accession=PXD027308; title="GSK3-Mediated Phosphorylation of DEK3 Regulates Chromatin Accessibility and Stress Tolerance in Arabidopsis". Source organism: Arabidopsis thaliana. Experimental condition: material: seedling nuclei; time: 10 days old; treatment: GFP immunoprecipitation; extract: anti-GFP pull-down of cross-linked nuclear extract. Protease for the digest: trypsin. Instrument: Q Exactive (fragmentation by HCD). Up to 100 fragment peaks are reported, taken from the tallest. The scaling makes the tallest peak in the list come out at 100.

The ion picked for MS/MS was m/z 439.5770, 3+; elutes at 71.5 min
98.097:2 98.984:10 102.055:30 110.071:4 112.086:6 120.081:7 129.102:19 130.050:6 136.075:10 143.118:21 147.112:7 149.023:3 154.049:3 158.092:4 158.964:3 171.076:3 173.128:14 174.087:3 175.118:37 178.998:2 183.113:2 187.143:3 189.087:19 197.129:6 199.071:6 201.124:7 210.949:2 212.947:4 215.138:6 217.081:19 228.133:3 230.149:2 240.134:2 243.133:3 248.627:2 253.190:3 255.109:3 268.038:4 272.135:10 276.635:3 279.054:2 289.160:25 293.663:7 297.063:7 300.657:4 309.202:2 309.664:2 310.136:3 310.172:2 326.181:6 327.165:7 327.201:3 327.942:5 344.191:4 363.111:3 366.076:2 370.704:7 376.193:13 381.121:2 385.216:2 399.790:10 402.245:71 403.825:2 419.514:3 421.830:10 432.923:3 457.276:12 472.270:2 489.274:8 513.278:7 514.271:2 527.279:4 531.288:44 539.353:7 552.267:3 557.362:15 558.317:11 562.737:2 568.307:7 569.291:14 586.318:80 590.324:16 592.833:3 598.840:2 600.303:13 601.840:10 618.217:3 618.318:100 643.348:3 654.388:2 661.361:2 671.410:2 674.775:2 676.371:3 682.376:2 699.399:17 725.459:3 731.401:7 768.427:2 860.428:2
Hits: {"NSK(+14.02)IEISELNR": "90%"}
Modifications: methylation on K3
Theoretical neutral mass: 1315.7096 Da
Backbone bonds with an ion: 10 of 10
Source protein: Keratin, type II cytoskeletal 1 (KRT1, P04264)
Protein's organism: Homo sapiens
Observed mass: 1315.709 Da
Residues whose order the peaks leave open: none
Ions assigned:
- y1, 175.12
- y2, 289.16
- y3, 402.25
- y4, 531.29
- y5, 618.32
- y5²⁺, 309.66
- y6, 731.40
- y9²⁺, 558.32
- y10²⁺, 601.84
- b3, 344.19
- b4, 457.28
- b5, 586.32
- b5²⁺, 293.66
- b6, 699.40
- y1-NH3, 158.09
- y2-NH3, 272.14
- y3-NH3, 385.22
- y4-H2O, 513.28
- y5-H2O, 600.30
- y5-H2O²⁺, 300.66
- y10-H2O²⁺, 592.83
- b3-H2O, 326.18
- b3-NH3, 327.17
- b5-H2O, 568.31
- b5-NH3, 569.29
- b6-NH3, 682.38
- b7-H2O, 768.43
- a2, 174.09
- a6, 671.41
- internal-IS-CO, 173.13
- internal-IS-H2O, 183.11
- internal-SE-CO, 189.09
- internal-SE-H2O, 199.07
- internal-IS, 201.12
- internal-IE-CO, 215.14
- internal-SE, 217.08
- internal-LN, 228.13
- internal-SK(+14.02), 230.15
- internal-IE, 243.13
- immonium E, 102.06
- immonium R-NH3, 112.09